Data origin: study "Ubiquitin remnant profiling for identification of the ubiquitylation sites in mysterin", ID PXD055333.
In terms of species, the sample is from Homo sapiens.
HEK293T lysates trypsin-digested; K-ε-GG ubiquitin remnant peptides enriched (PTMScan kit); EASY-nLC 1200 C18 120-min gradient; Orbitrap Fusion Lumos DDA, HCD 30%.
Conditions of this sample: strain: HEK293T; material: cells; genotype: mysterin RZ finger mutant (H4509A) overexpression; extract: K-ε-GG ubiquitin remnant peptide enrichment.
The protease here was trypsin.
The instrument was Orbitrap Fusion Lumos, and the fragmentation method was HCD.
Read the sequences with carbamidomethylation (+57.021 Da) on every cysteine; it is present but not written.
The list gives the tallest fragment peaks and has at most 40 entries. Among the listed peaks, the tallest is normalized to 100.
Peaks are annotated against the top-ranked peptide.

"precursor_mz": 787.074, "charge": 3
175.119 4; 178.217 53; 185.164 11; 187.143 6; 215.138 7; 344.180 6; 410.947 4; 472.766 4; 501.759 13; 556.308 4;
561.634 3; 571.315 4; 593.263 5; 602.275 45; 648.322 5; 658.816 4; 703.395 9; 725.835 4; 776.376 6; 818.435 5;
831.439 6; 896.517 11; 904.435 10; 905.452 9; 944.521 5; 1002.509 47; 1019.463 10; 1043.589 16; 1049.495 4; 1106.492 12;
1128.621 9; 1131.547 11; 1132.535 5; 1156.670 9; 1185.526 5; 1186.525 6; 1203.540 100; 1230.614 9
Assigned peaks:
| m/z | ion |
|---|---|
| 175.119 | y1 |
| 648.322 | y5 |
| 776.376 | y6 |
| 904.435 | y7 |
| 1019.463 | y8 |
| 1106.492 | y9 |
| 1203.540 | y10 |
| 602.275 | y10^2 |
| 658.816 | y11^2 |
| 896.517 | b7 |
| 1043.589 | b8 |
| 1156.670 | b9 |
| 1185.526 | y10-18 |
| 1186.525 | y10-17 |
| 593.263 | y10-18^2 |
| 185.164 | a2 |
| 556.308 | internal K[GG]ALE |
Ranked matches:
* VIQK[GG]ALEFIPSDQQNEMVR [99%]
Modified residues: a diglycine remnant of ubiquitin on K4
Explained intensity: 54%
Backbone bonds with an ion: 9 of 18
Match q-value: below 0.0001
Precursor neutral mass: 2358.200 Da